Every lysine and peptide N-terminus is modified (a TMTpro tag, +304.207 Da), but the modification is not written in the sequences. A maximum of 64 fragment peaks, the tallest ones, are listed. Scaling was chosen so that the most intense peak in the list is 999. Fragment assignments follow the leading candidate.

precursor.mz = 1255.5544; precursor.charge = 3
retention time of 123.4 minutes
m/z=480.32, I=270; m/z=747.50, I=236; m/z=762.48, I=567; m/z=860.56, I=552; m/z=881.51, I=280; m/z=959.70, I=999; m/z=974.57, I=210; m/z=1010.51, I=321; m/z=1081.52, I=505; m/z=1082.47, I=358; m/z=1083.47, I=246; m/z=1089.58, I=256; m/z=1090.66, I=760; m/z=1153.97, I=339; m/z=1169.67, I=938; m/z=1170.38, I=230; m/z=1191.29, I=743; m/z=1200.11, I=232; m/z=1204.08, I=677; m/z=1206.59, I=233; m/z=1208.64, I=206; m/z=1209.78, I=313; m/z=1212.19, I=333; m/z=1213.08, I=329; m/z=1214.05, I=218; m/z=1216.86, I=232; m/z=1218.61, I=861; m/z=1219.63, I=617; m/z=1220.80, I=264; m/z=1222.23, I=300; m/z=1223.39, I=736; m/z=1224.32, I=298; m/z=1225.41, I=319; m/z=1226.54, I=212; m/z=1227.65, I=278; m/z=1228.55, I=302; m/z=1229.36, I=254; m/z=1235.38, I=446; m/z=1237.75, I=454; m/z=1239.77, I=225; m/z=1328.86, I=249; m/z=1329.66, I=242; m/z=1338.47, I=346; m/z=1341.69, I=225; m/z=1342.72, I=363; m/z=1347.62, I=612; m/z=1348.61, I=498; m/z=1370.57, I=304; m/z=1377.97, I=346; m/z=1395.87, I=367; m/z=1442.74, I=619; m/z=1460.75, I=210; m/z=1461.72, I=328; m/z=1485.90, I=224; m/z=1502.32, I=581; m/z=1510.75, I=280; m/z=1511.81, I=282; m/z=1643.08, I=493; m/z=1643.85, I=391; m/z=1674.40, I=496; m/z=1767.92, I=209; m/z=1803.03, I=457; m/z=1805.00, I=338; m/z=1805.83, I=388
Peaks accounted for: none made
Possible sequences: unidentified
Observed mass: 3763.641 Da

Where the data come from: The sample was sourced from Homo sapiens. Conditions of this sample: strain: HEK293T; material: cultured cells; extract: AHA-labelled newly synthesized proteins, streptavidin enrichment. The digest was prepared with trypsin. Data were collected with CID fragmentation on Orbitrap Fusion Lumos. MS2 resolution: low (0.5 m/z tolerance).